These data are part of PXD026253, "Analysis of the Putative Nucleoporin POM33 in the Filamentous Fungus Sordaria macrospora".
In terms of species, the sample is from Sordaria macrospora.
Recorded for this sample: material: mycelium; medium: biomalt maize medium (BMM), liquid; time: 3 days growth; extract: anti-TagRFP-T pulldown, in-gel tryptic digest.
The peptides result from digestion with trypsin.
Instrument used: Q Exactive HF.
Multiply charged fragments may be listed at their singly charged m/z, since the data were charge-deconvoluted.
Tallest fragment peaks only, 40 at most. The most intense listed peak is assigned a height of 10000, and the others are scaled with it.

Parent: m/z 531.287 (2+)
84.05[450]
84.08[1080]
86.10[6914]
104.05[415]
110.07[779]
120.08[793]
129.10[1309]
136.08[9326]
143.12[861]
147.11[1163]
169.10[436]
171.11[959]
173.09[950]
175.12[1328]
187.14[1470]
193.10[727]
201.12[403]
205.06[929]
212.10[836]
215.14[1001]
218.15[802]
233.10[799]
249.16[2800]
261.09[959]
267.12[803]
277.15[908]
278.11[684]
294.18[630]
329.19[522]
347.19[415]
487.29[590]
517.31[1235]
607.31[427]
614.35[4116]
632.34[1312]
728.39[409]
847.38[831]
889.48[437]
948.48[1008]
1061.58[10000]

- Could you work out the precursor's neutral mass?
  In daltons, 1060.559, from (m/z − 1.00728) × 2.

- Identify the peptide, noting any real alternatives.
  LGYNPAVEAK
Estimated probability: 0.99
Next best: nothing close

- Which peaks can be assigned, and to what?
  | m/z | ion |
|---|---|
| 84.05 | imm. E-H2O |
| 84.08 | imm. K-NH3 |
| 86.10 | imm. L/I |
| 129.10 | y1-H2O |
| 136.08 | imm. Y |
| 143.12 | a2 |
| 147.11 | y1 |
| 169.10 | int PA |
| 171.11 | b2 |
| 201.12 | y2-NH3 |
| 212.10 | int NP |
| 218.15 | y2 |
| 278.11 | int YN |
| 329.19 | y3-H2O |
| 347.19 | y3 |
| 614.35 | y6 |
| 728.39 | y7 |
| 948.48 | y9 |

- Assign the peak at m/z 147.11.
  The signal at m/z 147.11 corresponds to y1, namely the last residue (K), charge 1+.

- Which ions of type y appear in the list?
  y1, y2, y3, y6, y7 and y9.

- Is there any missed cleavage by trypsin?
  There are none.

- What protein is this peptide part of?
  propanoyl-CoA C-acyltransferase (SMACR_08249, A0A8S8ZMG0), residues 417 to 426.